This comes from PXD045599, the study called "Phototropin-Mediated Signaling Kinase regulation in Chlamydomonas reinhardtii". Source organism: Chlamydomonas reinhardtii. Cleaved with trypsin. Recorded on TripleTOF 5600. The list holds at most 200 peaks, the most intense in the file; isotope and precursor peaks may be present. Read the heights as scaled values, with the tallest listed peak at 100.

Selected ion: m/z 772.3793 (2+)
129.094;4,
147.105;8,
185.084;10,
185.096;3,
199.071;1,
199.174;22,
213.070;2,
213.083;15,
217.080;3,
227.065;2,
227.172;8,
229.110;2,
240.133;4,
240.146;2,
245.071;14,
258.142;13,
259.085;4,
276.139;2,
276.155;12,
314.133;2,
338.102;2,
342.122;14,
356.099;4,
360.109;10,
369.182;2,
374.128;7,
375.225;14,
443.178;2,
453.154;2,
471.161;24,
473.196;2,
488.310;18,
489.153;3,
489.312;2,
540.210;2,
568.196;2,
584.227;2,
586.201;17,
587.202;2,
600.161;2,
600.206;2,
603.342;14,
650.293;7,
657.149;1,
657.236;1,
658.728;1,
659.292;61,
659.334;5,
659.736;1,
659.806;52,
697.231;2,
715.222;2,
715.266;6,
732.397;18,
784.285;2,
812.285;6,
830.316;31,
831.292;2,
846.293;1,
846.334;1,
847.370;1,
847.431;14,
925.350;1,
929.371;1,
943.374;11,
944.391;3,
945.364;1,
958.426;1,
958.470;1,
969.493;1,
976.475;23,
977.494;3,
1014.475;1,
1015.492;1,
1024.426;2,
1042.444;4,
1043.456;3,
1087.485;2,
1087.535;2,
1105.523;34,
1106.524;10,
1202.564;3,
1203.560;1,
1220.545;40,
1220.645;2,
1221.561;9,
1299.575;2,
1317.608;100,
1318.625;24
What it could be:
  LIPDEEDEDLVEK, 0.70
Neutral mass: 1542.744 Da
Assignments: 227.172 b_2; 258.142 y_2-H2O; 276.155 y_2; 375.225 y_3; 488.310 y_4; 489.312 y_4 isotope; 586.201 int PDEED; 587.202 int PDEED isotope; 603.342 y_5; 650.293 y_11-H2O(2+); 659.292 y_11(2+); 958.426 y_8-H2O; 1087.485 y_9-H2O; 1299.575 y_11-H2O